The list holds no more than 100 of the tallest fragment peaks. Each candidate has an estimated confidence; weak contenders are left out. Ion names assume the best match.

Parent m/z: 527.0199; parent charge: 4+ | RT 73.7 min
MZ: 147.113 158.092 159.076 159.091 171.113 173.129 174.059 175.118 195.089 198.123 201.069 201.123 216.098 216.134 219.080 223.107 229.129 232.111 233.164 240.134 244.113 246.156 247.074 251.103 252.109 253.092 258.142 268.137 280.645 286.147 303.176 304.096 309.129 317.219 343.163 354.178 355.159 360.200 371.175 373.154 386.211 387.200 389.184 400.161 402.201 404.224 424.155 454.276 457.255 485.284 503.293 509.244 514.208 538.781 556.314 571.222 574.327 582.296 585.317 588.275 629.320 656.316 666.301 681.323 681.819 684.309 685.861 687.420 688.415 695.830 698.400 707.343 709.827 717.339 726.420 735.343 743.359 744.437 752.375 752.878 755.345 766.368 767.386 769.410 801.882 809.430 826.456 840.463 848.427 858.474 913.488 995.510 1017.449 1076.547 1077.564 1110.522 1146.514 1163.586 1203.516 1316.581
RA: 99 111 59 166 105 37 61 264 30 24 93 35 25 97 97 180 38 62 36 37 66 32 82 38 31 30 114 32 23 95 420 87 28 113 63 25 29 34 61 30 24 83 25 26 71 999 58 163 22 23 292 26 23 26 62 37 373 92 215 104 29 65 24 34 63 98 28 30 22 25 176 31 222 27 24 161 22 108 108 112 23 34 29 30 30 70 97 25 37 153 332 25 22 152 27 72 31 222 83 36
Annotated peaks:
y1 175.118
y2 246.156
y3 303.176
y4 404.224
y5 503.293
y6 574.327
y7 687.420
y8 744.437
y9 858.474
y12^2 629.320
y13^2 685.861
b2 216.134
b4 402.201
b5 588.275
b6 735.343
b7 848.427
b9 1110.522
b12^2 709.827
b13^2 766.368
b14^2 801.882
y1-NH3 158.092
y2-NH3 229.129
y3-NH3 286.147
y4-H2O 386.211
y4-NH3 387.200
y5-H2O 485.284
y6-H2O 556.314
y8-H2O 726.420
y9-H2O 840.463
b2-H2O 198.123
b6-H2O 717.339
int TG 159.076
int GI 171.113
int VT-CO 173.129
int VT 201.123
int VTG-H2O 240.134
int HN 252.109
int DH 253.092
int VTG 258.142
int HNG 309.129
int FDH 400.161
int DHNG 424.155
W immonium 159.091
Sequence: SKGEWFLFDHNGIAVTGAR, 99%
Formula: C96H141N27O27
Theoretical neutral mass: 2104.0490 Da
Intensity explained: 55%
Neutral mass: 2104.050 Da

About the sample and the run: This sample is of Streptococcus mutans serotype C origin. Sample conditions: material: cytoplasmic membrane; medium: Terleckyj defined medium; genotype: srtA deletion. Protein digestion was performed with trypsin. MS instrument: Q Exactive HF.